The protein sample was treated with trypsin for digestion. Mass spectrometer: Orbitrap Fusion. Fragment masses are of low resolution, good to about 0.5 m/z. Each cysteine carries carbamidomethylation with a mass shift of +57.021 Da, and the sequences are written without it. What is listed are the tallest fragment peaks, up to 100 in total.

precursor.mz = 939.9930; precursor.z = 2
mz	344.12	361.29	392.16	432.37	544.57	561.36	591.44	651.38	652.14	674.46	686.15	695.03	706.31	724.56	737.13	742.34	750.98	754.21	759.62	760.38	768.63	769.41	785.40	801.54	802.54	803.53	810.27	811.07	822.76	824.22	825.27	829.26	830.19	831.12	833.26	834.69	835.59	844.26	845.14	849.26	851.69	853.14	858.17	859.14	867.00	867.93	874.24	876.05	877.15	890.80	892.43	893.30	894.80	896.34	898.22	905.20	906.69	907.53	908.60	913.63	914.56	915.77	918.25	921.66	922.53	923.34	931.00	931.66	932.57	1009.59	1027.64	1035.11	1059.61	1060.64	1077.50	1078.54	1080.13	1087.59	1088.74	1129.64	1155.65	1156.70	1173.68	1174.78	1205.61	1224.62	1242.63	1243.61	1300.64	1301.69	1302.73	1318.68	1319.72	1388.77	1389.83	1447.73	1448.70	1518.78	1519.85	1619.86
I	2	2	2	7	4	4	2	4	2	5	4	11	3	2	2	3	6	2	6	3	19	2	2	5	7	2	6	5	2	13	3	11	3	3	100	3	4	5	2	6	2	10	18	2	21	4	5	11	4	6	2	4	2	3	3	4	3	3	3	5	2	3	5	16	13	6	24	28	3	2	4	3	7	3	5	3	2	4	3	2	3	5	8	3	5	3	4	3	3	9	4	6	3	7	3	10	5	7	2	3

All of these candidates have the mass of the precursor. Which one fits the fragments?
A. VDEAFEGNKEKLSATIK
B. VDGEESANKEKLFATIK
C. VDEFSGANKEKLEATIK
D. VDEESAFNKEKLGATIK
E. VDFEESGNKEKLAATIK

Option C. b and y ions matched to peaks: 14 for A, 15 for B, 27 for C, 16 for D and 13 for E.

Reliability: almost certain, 99%
Labelled peaks: 344.12 -> b3, 361.29 -> y3, 432.37 -> y4, 561.36 -> y5, 674.46 -> y6, 695.03 -> y13^2+, 706.31 -> b7, 768.63 -> y14^2+, 802.54 -> y7, 803.53 -> y7 13C, 824.22 -> y15-H2O^2+, 833.26 -> y15^2+, 858.17 -> b16-H2O^2+, 867.00 -> b16^2+, 913.63 -> y8-H2O, 931.00 -> precursor-H2O^2+, 1077.50 -> b10, 1078.54 -> b10 13C, 1155.65 -> y10-H2O, 1156.70 -> y10-NH3, 1173.68 -> y10, 1174.78 -> y10 13C, 1205.61 -> b11, 1300.64 -> b12-H2O, 1301.69 -> y12 or b12-NH3, 1318.68 -> b12, 1319.72 -> b12 13C, 1388.77 -> y13, 1389.83 -> y13 13C, 1447.73 -> b13, 1448.70 -> b13 13C, 1518.78 -> b14, 1519.85 -> b14 13C, 1619.86 -> b15